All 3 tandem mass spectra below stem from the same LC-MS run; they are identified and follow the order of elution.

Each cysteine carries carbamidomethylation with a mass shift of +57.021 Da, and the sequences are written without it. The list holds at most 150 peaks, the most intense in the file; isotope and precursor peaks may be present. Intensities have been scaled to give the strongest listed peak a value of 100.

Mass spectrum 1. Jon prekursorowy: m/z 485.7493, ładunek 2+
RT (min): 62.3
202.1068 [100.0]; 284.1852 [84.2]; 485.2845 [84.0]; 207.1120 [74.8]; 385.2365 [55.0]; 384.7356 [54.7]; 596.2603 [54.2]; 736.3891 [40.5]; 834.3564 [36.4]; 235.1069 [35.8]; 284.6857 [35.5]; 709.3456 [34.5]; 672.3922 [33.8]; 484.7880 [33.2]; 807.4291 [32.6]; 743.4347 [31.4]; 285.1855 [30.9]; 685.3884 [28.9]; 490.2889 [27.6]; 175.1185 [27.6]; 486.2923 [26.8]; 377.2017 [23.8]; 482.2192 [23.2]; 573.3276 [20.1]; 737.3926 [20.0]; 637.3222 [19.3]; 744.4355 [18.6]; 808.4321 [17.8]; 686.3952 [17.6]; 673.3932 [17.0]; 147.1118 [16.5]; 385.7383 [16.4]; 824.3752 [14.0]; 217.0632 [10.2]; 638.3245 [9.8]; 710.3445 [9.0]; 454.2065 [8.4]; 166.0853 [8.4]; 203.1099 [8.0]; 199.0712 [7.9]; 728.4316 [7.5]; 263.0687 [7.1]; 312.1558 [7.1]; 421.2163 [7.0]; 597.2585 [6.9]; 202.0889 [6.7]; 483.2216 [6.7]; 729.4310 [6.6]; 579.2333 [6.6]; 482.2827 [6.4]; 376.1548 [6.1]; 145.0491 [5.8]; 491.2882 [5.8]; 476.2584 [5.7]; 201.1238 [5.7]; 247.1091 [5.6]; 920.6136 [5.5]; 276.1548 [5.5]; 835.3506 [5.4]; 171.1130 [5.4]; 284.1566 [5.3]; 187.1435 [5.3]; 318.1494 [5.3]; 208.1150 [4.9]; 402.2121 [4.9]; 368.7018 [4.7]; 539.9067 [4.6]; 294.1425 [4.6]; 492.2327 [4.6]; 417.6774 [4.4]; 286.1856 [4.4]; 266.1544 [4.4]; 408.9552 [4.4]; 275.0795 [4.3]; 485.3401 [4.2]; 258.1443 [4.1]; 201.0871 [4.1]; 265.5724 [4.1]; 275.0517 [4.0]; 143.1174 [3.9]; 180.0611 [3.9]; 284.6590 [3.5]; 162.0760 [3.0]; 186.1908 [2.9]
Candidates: {"YAVM(+15.99)LTEK": "very strong, 99%"}
Peak labels: 147.11 y(1), 276.15 y(2), 377.20 y(3), 490.29 y(4), 637.32 y(5), 736.39 y(6), 368.70 y(6)++, 807.43 y(7), 235.11 b(2), 824.38 b(7), 258.14 y(2)-H2O, 672.39 y(6)-CH4SO, 207.11 a(2), 318.15 int AVM(+15.99), 208.12 a(2) M+1, 491.29 y(4) M+1, 638.32 y(5) M+1, 673.39 y(6)-CH4SO M+1, 737.39 y(6) M+1, 808.43 y(7) M+1

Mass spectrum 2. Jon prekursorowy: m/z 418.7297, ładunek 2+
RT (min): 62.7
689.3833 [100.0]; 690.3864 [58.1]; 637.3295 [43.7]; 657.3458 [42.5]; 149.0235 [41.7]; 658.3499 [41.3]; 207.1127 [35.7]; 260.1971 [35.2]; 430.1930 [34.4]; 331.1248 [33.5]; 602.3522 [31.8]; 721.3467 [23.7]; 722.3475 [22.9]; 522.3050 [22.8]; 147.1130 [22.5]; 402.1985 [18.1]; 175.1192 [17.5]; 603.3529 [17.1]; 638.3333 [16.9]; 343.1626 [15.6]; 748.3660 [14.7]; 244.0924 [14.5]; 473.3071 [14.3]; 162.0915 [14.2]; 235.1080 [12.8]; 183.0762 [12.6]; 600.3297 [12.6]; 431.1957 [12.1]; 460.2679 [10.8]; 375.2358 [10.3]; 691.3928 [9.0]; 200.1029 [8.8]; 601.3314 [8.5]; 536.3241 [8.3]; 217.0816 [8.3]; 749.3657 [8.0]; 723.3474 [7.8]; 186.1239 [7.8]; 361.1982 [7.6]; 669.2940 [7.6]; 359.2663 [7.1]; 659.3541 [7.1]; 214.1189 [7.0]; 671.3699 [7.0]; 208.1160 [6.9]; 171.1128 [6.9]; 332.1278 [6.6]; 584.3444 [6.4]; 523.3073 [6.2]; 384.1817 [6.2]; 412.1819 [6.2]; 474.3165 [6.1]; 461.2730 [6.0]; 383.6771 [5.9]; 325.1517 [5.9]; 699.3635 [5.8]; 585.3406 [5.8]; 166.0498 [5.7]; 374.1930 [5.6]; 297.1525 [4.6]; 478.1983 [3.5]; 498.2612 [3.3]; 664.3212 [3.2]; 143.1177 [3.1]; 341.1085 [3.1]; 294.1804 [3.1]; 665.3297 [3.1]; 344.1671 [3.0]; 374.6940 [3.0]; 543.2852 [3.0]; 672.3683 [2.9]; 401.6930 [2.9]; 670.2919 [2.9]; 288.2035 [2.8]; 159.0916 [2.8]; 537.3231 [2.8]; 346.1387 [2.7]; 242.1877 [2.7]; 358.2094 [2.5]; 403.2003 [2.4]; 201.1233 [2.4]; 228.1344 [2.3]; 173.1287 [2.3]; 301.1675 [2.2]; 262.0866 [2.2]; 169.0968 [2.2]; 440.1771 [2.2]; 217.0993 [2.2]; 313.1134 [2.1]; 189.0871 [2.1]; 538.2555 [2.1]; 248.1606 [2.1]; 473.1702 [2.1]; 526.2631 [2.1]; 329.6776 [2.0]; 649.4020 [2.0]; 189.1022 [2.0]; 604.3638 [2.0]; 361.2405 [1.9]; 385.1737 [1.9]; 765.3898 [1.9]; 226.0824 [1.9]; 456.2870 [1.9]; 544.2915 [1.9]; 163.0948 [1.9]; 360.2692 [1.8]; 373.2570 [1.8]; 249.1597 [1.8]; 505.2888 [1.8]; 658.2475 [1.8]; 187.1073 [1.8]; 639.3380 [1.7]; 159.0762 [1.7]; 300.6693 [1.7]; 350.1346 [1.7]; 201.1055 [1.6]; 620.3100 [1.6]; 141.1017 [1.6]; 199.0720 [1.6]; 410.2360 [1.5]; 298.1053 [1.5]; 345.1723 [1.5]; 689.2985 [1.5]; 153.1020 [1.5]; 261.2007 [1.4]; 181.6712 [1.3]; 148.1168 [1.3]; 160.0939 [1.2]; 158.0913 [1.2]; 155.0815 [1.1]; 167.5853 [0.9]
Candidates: {"FSENVLK": "very strong, 99%"}
Peak labels: 147.11 y(1), 260.20 y(2), 359.27 y(3), 473.31 y(4), 602.35 y(5), 689.38 y(6), 235.11 b(2), 478.20 b(4), 242.19 y(2)-H2O, 456.29 y(4)-NH3, 584.34 y(5)-H2O, 671.37 y(6)-H2O, 217.10 b(2)-H2O, 346.14 b(3)-H2O, 207.11 a(2), 313.11 int SEN-H2O, 325.15 int ENV-H2O, 331.12 int SEN, 343.16 int ENV, 430.19 int SENV, 148.12 y(1) M+1, 208.12 a(2) M+1, 261.20 y(2) M+1, 332.13 int SEN M+1, 344.17 int ENV M+1, 345.17 int ENV M+2, 360.27 y(3) M+1, 431.20 int SENV M+1, 603.35 y(5) M+1, 672.37 y(6)-H2O M+1, 690.39 y(6) M+1, 691.39 y(6) M+2

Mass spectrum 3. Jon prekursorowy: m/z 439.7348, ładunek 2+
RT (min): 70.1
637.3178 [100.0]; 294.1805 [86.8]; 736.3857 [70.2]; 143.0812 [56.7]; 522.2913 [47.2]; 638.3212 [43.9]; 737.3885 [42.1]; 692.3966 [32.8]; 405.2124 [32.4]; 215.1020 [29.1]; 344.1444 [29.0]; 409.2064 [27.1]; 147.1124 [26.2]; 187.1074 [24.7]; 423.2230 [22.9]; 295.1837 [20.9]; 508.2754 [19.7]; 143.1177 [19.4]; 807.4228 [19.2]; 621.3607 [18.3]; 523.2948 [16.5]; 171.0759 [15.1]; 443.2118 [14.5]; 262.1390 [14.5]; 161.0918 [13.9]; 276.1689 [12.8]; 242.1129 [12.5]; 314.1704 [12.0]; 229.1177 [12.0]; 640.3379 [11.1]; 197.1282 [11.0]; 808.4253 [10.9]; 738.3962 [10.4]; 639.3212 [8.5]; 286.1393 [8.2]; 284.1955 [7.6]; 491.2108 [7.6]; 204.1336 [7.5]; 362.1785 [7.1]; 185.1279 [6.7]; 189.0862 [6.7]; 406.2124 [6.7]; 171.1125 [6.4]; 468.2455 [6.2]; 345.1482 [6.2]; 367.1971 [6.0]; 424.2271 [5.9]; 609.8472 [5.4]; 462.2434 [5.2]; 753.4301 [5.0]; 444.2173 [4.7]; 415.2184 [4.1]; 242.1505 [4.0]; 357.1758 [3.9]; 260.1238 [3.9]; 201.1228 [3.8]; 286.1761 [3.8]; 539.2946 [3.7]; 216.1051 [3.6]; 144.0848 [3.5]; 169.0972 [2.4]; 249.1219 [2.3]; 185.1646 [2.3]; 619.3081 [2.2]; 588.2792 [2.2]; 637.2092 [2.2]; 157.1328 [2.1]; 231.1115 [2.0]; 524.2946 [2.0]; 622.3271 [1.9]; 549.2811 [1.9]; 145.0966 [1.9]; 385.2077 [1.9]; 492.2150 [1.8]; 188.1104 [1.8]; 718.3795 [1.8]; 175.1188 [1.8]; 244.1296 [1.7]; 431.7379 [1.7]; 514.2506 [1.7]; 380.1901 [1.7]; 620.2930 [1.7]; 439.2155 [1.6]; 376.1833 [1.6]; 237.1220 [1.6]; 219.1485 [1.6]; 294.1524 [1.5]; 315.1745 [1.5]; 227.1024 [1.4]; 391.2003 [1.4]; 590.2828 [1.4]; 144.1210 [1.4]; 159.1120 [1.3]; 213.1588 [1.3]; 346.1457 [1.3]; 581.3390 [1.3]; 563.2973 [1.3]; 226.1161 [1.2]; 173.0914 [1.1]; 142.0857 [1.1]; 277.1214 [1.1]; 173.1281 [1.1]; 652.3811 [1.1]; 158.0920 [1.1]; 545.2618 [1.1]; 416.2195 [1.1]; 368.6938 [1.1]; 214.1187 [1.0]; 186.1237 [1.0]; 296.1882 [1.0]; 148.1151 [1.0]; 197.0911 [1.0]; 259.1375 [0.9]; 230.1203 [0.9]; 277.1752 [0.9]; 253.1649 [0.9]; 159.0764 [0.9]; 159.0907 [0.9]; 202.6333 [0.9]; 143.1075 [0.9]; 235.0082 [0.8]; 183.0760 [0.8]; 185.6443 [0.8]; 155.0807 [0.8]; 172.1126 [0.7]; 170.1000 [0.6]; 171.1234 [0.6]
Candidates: {"AAVDVEFK": "very strong, 99%"}
Peak labels: 147.11 y(1), 294.18 y(2), 423.22 y(3), 522.29 y(4), 637.32 y(5), 736.39 y(6), 368.69 y(6)++, 807.42 y(7), 143.08 b(2), 242.15 b(3), 357.18 b(4), 276.17 y(2)-H2O, 405.21 y(3)-H2O, 619.31 y(5)-H2O, 620.29 y(5)-NH3, 718.38 y(6)-H2O, 143.12 int AV-CO, 171.11 int AV, 187.11 int VD-CO, 201.12 int VE-CO, 215.10 int VD, 229.12 int VE, 286.14 int AVD, 314.17 int VDV, 344.14 int DVE, 376.18 int VEF, 385.21 int AVDV, 443.21 int VDVE, 491.21 int DVEF, 144.08 b(2) M+1, 144.12 int AV-CO M+1, 148.12 y(1) M+1, 188.11 int VD-CO M+1, 216.11 int VD M+1, 230.12 int VE M+1, 277.18 y(2)-H2O M+1, 295.18 y(2) M+1, 296.19 y(2) M+2, 315.17 int VDV M+1, 345.15 int DVE M+1, 406.21 y(3)-H2O M+1, 424.23 y(3) M+1, 444.22 int VDVE M+1, 492.22 int DVEF M+1, 523.29 y(4) M+1, 524.29 y(4) M+2, 638.32 y(5) M+1, 639.32 y(5) M+2, 737.39 y(6) M+1, 738.40 y(6) M+2, 808.43 y(7) M+1

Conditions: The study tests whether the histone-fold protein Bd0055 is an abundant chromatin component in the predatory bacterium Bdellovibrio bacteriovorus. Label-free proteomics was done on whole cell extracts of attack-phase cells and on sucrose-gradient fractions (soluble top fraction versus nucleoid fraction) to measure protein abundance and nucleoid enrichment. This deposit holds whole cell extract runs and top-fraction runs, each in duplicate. Sample conditions: organism: Bdellovibrio bacteriovorus; material: cells; extract: whole cell extract; method: Q Exactive, HCD, 120 min gradient. The protease here was trypsin. The data were collected using HCD fragmentation.